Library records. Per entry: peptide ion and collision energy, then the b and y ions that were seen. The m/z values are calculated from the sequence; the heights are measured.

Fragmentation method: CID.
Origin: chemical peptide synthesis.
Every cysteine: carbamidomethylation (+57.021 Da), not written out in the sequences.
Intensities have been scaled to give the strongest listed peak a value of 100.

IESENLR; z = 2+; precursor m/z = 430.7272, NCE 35
175.119,1 = y1
243.134,34 = b2
266.148,1 = y4(2+)
288.203,1 = y2
309.664,1 = y5(2+)
330.166,2 = b3
374.185,1 = y6(2+)
459.209,1 = b4
531.289,4 = y4
573.251,1 = b5
618.321,100 = y5
686.336,1 = b6
747.363,8 = y6

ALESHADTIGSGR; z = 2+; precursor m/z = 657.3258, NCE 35
185.128,1 = b2
232.140,2 = y2
305.153,1 = b6(2+)
314.171,3 = b3
319.172,8 = y3
353.180,2 = y7(2+)
362.667,1 = b7(2+)
376.194,33 = y4
401.203,4 = b4
413.190,3 = b8(2+)
457.228,44 = y9(2+)
489.278,18 = y5
498.243,2 = b10(2+)
500.744,64 = y10(2+)
538.262,30 = b5
565.265,51 = y11(2+)
570.270,5 = b12(2+)
590.326,50 = y6
609.299,37 = b6
621.807,23 = y12(2+)
705.353,68 = y7
724.326,29 = b7
776.390,100 = y8
825.374,12 = b8
913.449,42 = y9
938.458,14 = b9
995.479,7 = b10
1000.481,34 = y10
1082.511,3 = b11
1129.523,15 = y11
1139.533,5 = b12

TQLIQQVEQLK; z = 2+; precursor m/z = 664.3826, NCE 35
230.114,42 = b2
260.197,8 = y2
343.198,53 = b3
372.716,1 = y6(2+)
388.255,14 = y3
436.745,1 = y7(2+)
456.282,26 = b4
493.287,1 = y8(2+)
517.298,41 = y4
549.830,7 = y9(2+)
584.340,11 = b5
613.859,3 = y10(2+)
616.366,25 = y5
712.399,8 = b6
744.425,36 = y6
811.467,22 = b7
872.484,100 = y7
940.510,13 = b8
985.568,53 = y8
1068.568,13 = b9
1098.652,72 = y9
1181.652,22 = b10
1226.710,1 = y10

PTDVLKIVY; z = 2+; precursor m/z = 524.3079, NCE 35
182.081,41 = y1
199.108,20 = b2
281.150,29 = y2
314.135,36 = b3
367.744,1 = y6(2+)
384.237,10 = b7(2+)
394.234,4 = y3
413.203,41 = b4
425.258,9 = y7(2+)
433.771,100 = b8(2+)
475.781,1 = y8(2+)
526.287,7 = b5
635.413,43 = y5
654.382,30 = b6
734.481,16 = y6
767.466,49 = b7
849.508,63 = y7
866.535,97 = b8
950.556,20 = y8

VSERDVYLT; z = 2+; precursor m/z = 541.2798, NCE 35
187.108,1 = b2
233.150,10 = y2
294.143,1 = b5(2+)
316.150,1 = b3
343.677,1 = b6(2+)
396.213,5 = y3
425.209,7 = b7(2+)
448.230,1 = y7(2+)
481.751,100 = b8(2+)
495.281,1 = y4
587.278,2 = b5
610.308,1 = y5
686.347,18 = b6
766.409,1 = y6
849.410,41 = b7
895.452,2 = y7
962.494,32 = b8
982.484,1 = y8